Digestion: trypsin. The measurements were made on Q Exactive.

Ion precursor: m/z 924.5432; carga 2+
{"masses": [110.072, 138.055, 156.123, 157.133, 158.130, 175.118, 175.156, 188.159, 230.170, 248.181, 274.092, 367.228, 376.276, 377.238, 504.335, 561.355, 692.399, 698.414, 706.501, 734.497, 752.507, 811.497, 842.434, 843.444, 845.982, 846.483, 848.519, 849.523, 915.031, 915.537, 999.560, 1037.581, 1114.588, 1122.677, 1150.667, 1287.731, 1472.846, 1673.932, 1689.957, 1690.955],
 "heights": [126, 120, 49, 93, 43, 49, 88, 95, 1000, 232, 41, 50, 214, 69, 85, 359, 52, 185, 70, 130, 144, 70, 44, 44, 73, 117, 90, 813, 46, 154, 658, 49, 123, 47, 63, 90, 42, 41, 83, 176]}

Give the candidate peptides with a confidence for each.
1. (tmt)-FK(tmt)N(deam)GMLHGQK(tmt) [0.99]

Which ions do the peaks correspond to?
230.170	cleaved tag
849.523	b3
999.560	y7
561.355	y3
376.276	y1
698.414	y4
915.537	prec-H2O 2+
734.497	b2
110.072	imm H
1114.588	y8
1287.731	b7
504.335	y2
706.501	a2
811.497	y5
377.238	b1
1150.667	b6
1037.581	b5
1122.677	a6

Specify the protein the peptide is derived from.
Beta-2-glycoprotein 1 (APOH, P17690), residues 286 to 295.

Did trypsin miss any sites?
1 skipped, after K2.

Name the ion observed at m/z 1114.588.
m/z 1114.588 is labelled y8, which refers to the last 8 residues (NGMLHGQK), charge 1+.